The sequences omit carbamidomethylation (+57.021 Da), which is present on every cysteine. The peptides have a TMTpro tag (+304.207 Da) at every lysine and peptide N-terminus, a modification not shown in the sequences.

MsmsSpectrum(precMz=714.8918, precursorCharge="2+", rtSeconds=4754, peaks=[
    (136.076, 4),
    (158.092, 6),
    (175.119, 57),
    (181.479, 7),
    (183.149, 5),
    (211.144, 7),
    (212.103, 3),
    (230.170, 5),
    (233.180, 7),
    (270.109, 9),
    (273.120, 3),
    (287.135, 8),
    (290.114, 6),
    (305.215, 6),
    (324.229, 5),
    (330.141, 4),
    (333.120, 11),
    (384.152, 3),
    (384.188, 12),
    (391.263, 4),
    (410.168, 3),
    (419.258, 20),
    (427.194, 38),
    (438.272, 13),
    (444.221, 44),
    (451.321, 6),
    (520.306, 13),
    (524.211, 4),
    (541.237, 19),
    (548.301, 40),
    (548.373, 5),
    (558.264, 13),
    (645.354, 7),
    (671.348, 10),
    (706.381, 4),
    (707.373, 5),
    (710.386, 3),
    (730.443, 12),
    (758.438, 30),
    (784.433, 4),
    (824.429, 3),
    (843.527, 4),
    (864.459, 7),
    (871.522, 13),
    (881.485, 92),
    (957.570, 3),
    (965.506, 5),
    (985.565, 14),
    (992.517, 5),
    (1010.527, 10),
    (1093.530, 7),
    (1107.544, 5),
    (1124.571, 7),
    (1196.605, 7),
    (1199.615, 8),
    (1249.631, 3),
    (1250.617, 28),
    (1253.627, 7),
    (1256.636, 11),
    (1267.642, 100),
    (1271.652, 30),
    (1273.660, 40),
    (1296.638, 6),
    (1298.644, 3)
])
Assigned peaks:
- y1 +R, 175.12
- y4 +PGD, 444.22
- y5 +N, 558.26
- y6 +L, 671.35
- y7 +L, 784.43
- y8 +P, 881.49
- y9 +E, 1010.53
- b1 +N, 419.26
- b2 +E, 548.30
- b3 +P, 645.35
- b4 +L, 758.44
- b5 +L, 871.52
- b6 +N, 985.57
- y1-NH3, 158.09
- y2-NH3, 273.12
- y3-NH3, 330.14
- y4-NH3, 427.19
- y5-NH3, 541.24
- y8-NH3, 864.46
- y9-H2O, 992.52
- a1, 391.26
- a2, 520.31
- a4, 730.44
- a5, 843.53
- a6, 957.57
- prec-NH3²⁺, 706.38
- int PL-CO, 183.15
- int PL, 211.14
- int NP, 212.10
- int PGD, 270.11
- int PLL, 324.23
- int NPGD, 384.15
- int PLLN, 438.27
- intact tag, 305.22
Possible peptides:
* NEPLLNPGDR - confident
Modified residues: only the fixed ones; Error: -0.2 ppm; Explained intensity: 59%; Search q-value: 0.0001; Source protein: Disco-interacting protein 2 homolog A (Dip2a, Q8BWT5); Location: 341-350

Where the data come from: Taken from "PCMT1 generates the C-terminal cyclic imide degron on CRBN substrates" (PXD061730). Species listed for the study: Homo sapiens and Mus musculus. Experimental condition: run type: fraction series; material: hippocampus; tmt channels: wild type and Crbn knockout mice (4 each); fraction: 14. Proteins were proteolysed with trypsin. Instrument = Orbitrap Eclipse; fragmentation = HCD.